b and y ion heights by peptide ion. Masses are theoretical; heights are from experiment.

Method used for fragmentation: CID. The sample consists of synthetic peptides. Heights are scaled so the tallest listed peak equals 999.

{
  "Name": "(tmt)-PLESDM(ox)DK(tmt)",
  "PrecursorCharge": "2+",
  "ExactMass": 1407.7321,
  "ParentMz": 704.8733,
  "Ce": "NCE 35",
  "peaks": [[376.2757, 999, "y1"], [377.1862, 160, "y4²⁺"], [440.3070, 120, "b2"], [485.2234, 10, "y6²⁺"], [491.3027, 60, "y2"], [541.7655, 40, "y7²⁺"], [569.3496, 410, "b3"], [638.3381, 360, "y3"], [656.3817, 110, "b4"], [753.3651, 60, "y4"], [771.4086, 819, "b5"], [840.3970, 240, "y5"], [918.4440, 20, "b6"], [969.4396, 599, "y6"], [1033.4709, 569, "b7"], [1082.5237, 20, "y7"]]
}

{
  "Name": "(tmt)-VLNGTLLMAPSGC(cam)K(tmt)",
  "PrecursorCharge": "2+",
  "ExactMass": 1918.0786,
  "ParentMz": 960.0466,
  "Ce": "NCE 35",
  "peaks": [[329.2386, 120, "b1"], [376.2757, 120, "y1"], [442.3227, 100, "b2"], [536.3064, 30, "y2"], [556.3656, 120, "b3"], [593.3278, 70, "y3"], [613.3871, 120, "b4"], [680.3599, 80, "y4"], [682.3674, 30, "y11²⁺"], [714.4348, 180, "b5"], [777.4127, 999, "y5"], [795.9309, 20, "y13²⁺"], [827.5188, 370, "b6"], [848.4498, 559, "y6"], [940.6029, 529, "b7"], [979.4902, 420, "y7"], [1071.6433, 450, "b8"], [1092.5743, 270, "y8"], [1142.6805, 559, "b9"], [1205.6583, 140, "y9"], [1306.7061, 50, "y10"], [1326.7653, 20, "b11"], [1363.7275, 110, "y11"], [1383.7867, 10, "b12"], [1477.7704, 120, "y12"], [1543.8174, 30, "b13"], [1590.8545, 90, "y13"]]
}

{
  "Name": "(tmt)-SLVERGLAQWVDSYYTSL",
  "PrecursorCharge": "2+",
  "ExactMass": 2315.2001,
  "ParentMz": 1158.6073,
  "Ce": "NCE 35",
  "peaks": [[430.2863, 20, "b2"], [483.2449, 10, "y4"], [529.3547, 40, "b3"], [592.3535, 50, "b9²⁺"], [658.3973, 40, "b4"], [685.3931, 100, "b10²⁺"], [734.9273, 150, "b11²⁺"], [792.4408, 999, "b12²⁺"], [814.4984, 50, "b5"], [829.9123, 10, "y14²⁺"], [835.9568, 160, "b13²⁺"], [871.5199, 20, "b6"], [894.4336, 30, "y15²⁺"], [917.4885, 350, "b14²⁺"], [984.6039, 170, "b7"], [999.0201, 519, "b15²⁺"], [1000.5098, 20, "y17²⁺"], [1049.5439, 290, "b16²⁺"], [1055.6411, 120, "b8"], [1093.0599, 180, "b17²⁺"], [1133.5150, 20, "y9"], [1183.6996, 150, "b9"], [1369.7789, 90, "b10"], [1468.8474, 130, "b11"], [1583.8743, 120, "b12"], [1658.8173, 30, "y14"], [1670.9064, 30, "b13"], [1787.8599, 20, "y15"], [1833.9696, 40, "b14"], [1886.9283, 20, "y16"], [1997.0330, 20, "b15"]]
}

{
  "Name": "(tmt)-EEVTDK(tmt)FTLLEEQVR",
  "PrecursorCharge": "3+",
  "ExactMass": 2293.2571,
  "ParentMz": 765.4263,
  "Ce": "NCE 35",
  "peaks": [[359.2128, 100, "b1"], [402.2459, 60, "y3"], [488.2554, 110, "b2"], [531.2885, 150, "y4"], [580.8318, 100, "b6²⁺"], [587.3238, 70, "b3"], [654.3660, 80, "b7²⁺"], [660.3311, 60, "y5"], [688.3715, 30, "b4"], [704.8898, 150, "b8²⁺"], [746.4402, 999, "y10²⁺"], [773.4152, 40, "y6"], [803.3984, 470, "b5"], [803.9537, 190, "y11²⁺"], [817.9739, 150, "b10²⁺"], [854.4776, 150, "y12²⁺"], [882.4952, 250, "b11²⁺"], [886.4993, 60, "y7"], [904.0118, 240, "y13²⁺"], [947.0165, 100, "b12²⁺"], [968.5331, 130, "y14²⁺"], [987.5469, 60, "y8"], [1011.0458, 200, "b13²⁺"], [1060.5800, 150, "b14²⁺"], [1134.6154, 50, "y9"], [1491.8733, 10, "y10"]]
}

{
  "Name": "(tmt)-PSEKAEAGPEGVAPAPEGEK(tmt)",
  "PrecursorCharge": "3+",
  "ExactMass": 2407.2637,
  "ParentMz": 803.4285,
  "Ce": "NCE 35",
  "peaks": [[346.1948, 20, "y4²⁺"], [376.2757, 120, "y1"], [394.7212, 210, "y5²⁺"], [414.2550, 30, "b2"], [430.2398, 30, "y6²⁺"], [471.7583, 10, "b7²⁺"], [478.7661, 150, "y7²⁺"], [500.2691, 20, "b8²⁺"], [505.3183, 40, "y2"], [514.2847, 100, "y8²⁺"], [543.2976, 40, "b3"], [548.7955, 40, "b9²⁺"], [562.3398, 120, "y3"], [563.8189, 40, "y9²⁺"], [592.3297, 20, "y10²⁺"], [613.3167, 130, "b10²⁺"], [641.8275, 100, "b11²⁺"], [656.8510, 20, "y11²⁺"], [671.3926, 80, "b4"], [691.3824, 390, "y4"], [705.3773, 110, "y12²⁺"], [726.8802, 999, "b13²⁺"], [733.8881, 30, "y13²⁺"], [742.4297, 100, "b5"], [769.4066, 120, "y14²⁺"], [775.4066, 300, "b14²⁺"], [788.4351, 519, "y5"], [810.9252, 20, "b15²⁺"], [859.4723, 80, "y6"], [869.4465, 10, "y16²⁺"], [871.4723, 90, "b6"], [923.9728, 70, "b17²⁺"], [933.4940, 30, "y17²⁺"], [942.5094, 100, "b7"], [952.4836, 20, "b18²⁺"], [956.5250, 849, "y7"], [999.5308, 30, "b8"], [1017.0049, 60, "b19²⁺"], [1027.5621, 220, "y8"], [1041.5312, 10, "y19²⁺"], [1096.5836, 10, "b9"], [1126.6306, 260, "y9"], [1183.6520, 40, "y10"], [1225.6262, 30, "b10"], [1381.7161, 70, "b12"], [1452.7532, 90, "b13"]]
}

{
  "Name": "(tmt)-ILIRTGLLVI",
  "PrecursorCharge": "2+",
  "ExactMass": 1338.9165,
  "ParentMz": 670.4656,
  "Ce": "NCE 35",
  "peaks": [[343.2543, 701, "b1"], [344.2544, 21, "y3"], [456.3383, 999, "b2"], [457.3384, 64, "y4"], [499.3420, 42, "y9²⁺"], [604.9182, 383, "b9²⁺"], [884.5928, 128, "y8"], [997.6768, 42, "y9"]]
}

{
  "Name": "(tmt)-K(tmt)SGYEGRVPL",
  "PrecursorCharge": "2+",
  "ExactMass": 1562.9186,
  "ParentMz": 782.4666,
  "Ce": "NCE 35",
  "peaks": [[229.1547, 30, "y2"], [484.3242, 10, "y4"], [512.2974, 60, "b5²⁺"], [540.8081, 20, "b6²⁺"], [541.3456, 350, "y5"], [587.4281, 150, "b1"], [618.8587, 999, "b7²⁺"], [668.3929, 270, "b8²⁺"], [670.3882, 20, "y6"], [674.4601, 30, "b2"], [716.9193, 250, "b9²⁺"], [731.4816, 20, "b3"], [833.4516, 20, "y7"], [890.4730, 50, "y8"], [894.5449, 60, "b4"], [977.5051, 180, "y9"], [1023.5875, 370, "b5"], [1080.6090, 30, "b6"], [1236.7101, 10, "b7"], [1335.7786, 40, "b8"]]
}

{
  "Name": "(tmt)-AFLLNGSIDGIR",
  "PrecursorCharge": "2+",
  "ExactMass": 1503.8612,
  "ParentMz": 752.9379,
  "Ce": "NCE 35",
  "peaks": [[301.2073, 160, "b1"], [345.2245, 949, "y3"], [448.2757, 260, "b2"], [460.2514, 40, "y4"], [561.3598, 649, "b3"], [573.3355, 30, "y5"], [660.3675, 30, "y6"], [674.4438, 240, "b4"], [717.3890, 120, "y7"], [788.4868, 130, "b5"], [831.4319, 180, "y8"], [845.5082, 80, "b6"], [932.5403, 120, "b7"], [944.5160, 260, "y9"], [1045.6244, 70, "b8"], [1057.6000, 180, "y10"], [1160.6512, 999, "b9"], [1204.6685, 190, "y11"], [1217.6727, 80, "b10"], [1330.7568, 90, "b11"]]
}

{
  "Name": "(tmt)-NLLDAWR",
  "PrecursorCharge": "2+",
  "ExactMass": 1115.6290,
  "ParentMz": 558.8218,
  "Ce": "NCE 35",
  "peaks": [[175.1190, 50, "y1"], [344.2131, 90, "b1"], [361.1983, 10, "y2"], [432.2354, 799, "y3"], [457.2972, 80, "b2"], [547.2623, 20, "y4"], [570.3813, 50, "b3"], [660.3464, 40, "y5"], [685.4082, 999, "b4"], [756.4453, 210, "b5"], [773.4304, 50, "y6"], [942.5247, 80, "b6"]]
}

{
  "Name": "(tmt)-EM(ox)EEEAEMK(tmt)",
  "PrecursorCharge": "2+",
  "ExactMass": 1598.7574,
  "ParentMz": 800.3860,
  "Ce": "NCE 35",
  "peaks": [[359.2128, 749, "b1"], [376.2757, 500, "y1"], [507.3162, 999, "y2"], [635.2908, 250, "b3"], [636.3588, 500, "y3"], [707.3959, 749, "y4"], [764.3334, 250, "b4"], [836.4385, 500, "y5"], [893.3760, 500, "b5"], [965.4811, 500, "y6"], [1093.4557, 500, "b7"], [1094.5237, 500, "y7"], [1224.4962, 250, "b8"], [1241.5591, 250, "y8"]]
}

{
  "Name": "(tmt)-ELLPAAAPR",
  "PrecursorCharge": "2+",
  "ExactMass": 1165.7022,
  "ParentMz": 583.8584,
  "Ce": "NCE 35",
  "peaks": [[175.1190, 50, "y1"], [272.1717, 90, "y2"], [343.2088, 40, "y3"], [359.2128, 420, "b1"], [414.2459, 50, "y4"], [472.2969, 999, "b2"], [485.2831, 30, "y5"], [585.3809, 30, "b3"], [682.4337, 20, "b4"], [695.4199, 300, "y7"], [753.4708, 180, "b5"], [808.5040, 450, "y8"], [824.5079, 250, "b6"], [895.5450, 529, "b7"], [992.5978, 30, "b8"]]
}

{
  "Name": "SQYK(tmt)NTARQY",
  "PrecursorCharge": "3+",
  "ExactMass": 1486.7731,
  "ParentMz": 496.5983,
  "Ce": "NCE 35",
  "peaks": [[182.0812, 122, "y1"], [216.0979, 560, "b2"], [269.1426, 24, "y4²⁺"], [310.1397, 49, "y2"], [368.7132, 999, "b4²⁺"], [376.6879, 73, "y6²⁺"], [379.1612, 122, "b3"], [425.7346, 439, "b5²⁺"], [466.2408, 975, "y3"], [476.2585, 682, "b6²⁺"], [537.2780, 707, "y4"], [555.3169, 390, "y7²⁺"], [589.8276, 195, "b8²⁺"], [636.8485, 219, "y8²⁺"], [638.3256, 585, "y5"], [653.8569, 49, "b9²⁺"], [700.8778, 24, "y9²⁺"], [736.4191, 97, "b4"], [752.3686, 292, "y6"]]
}

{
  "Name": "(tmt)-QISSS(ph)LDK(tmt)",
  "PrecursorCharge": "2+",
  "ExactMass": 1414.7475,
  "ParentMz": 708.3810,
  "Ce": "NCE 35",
  "peaks": [[358.2288, 200, "b1"], [376.2757, 999, "y1"], [386.1962, 30, "y4²⁺"], [429.7122, 40, "y5²⁺"], [471.3128, 210, "b2"], [473.2282, 230, "y6²⁺"], [491.3027, 120, "y2"], [558.3448, 190, "b3"], [604.3867, 400, "y3"], [645.3769, 519, "b4"], [771.3851, 170, "y4"], [812.3752, 60, "b5"], [858.4171, 40, "y5"], [925.4594, 70, "b6"], [945.4492, 140, "y6"], [1040.4863, 450, "b7"], [1058.5332, 120, "y7"]]
}

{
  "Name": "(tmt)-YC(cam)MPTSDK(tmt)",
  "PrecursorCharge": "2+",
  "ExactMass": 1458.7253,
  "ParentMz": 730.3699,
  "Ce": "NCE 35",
  "peaks": [[376.2757, 999, "y1"], [388.7212, 10, "y5²⁺"], [393.2336, 240, "b1"], [491.3027, 80, "y2"], [553.2642, 549, "b2"], [578.3347, 110, "y3"], [679.3824, 60, "y4"], [684.3047, 559, "b3"], [776.4351, 919, "y5"], [781.3574, 20, "b4"], [882.4051, 50, "b5"], [907.4756, 230, "y6"], [969.4371, 40, "b6"], [1067.5062, 250, "y7"], [1084.4641, 789, "b7"]]
}